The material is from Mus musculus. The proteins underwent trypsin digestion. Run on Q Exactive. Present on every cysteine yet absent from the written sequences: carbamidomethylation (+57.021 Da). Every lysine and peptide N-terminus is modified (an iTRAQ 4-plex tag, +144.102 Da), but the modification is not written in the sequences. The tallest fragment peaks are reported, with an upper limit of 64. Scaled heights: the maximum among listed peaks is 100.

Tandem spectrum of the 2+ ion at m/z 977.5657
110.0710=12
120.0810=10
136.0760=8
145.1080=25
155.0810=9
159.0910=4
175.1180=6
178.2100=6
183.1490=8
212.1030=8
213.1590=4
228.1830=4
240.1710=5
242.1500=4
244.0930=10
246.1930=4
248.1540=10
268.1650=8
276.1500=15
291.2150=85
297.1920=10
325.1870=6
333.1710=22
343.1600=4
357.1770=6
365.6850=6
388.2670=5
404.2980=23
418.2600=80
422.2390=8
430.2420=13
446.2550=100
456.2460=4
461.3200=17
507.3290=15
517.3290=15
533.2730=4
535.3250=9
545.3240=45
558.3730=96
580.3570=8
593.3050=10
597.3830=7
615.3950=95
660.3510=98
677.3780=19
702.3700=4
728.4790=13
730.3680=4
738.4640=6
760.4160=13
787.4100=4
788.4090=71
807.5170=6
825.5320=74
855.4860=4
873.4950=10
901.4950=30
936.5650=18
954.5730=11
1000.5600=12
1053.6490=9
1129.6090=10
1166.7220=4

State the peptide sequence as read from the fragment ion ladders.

The neutral mass of the precursor (m/z 977.5657, 2+) is 1953.117 Da.

From a start of water plus a proton (19.018), the y ions read from the C-terminal end:
y1 291.2150: +272.1972 = K(+144.10)
y2 404.2980: +113.0830 = L/I
y3 461.3200: +57.0220 = G
y4 558.3730: +97.0530 = P
y5 615.3950: +57.0220 = G
y6 728.4790: +113.0840 = L/I
y7 825.5320: +97.0530 = P
y8 954.5730: +129.0410 = E
y9 1053.6490: +99.0760 = V
y10 1166.7220: +113.0730 = L/I
MH+ minus the last y ion: 787.40 = a gap, not read here

b ladder (N-terminus first), start = proton (1.007):
b1 276.1500: +275.1427 = M with the terminal +144.10
b2 333.1710: +57.0210 = G
b3 446.2550: +113.0840 = L/I
b4 545.3240: +99.0690 = V
b5 660.3510: +115.0270 = D
b6 788.4090: +128.0580 = Q
b7 901.4950: +113.0860 = L/I
b8 1000.5600: +99.0650 = V
b9 1129.6090: +129.0490 = E

Record: peptide MGLVDQLVEPLGPGIK, matched; mass 1953.121 Da, calculated. Caveat: nothing in these steps tells L from I.

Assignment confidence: almost certain
Ion assignments:
intact tag 145.1080
int(GP) 155.0810
int(GPG) 212.1030
int(LV) 213.1590
int(QL) 242.1500
int(DQ) 244.0930
a1 248.1540
int(PLG) 268.1650
b1 276.1500
y1 291.2150
int(LGPG) 325.1870
b2 333.1710
int(VDQ) 343.1600
int(DQL) 357.1770
y2 404.2980
a3 418.2600
int(PLGPG) 422.2390
b3 446.2550
int(LVDQ) 456.2460
y3 461.3200
a4 517.3290
int(PLGPGI) 535.3250
b4 545.3240
y4 558.3730
y5 615.3950
b5 660.3510
y6 728.4790
a6 760.4160
b6 788.4090
y7 825.5320
a7 873.4950
b7 901.4950
y8-H2O 936.5650
y8 954.5730
b8 1000.5600
y9 1053.6490
b9 1129.6090
y10 1166.7220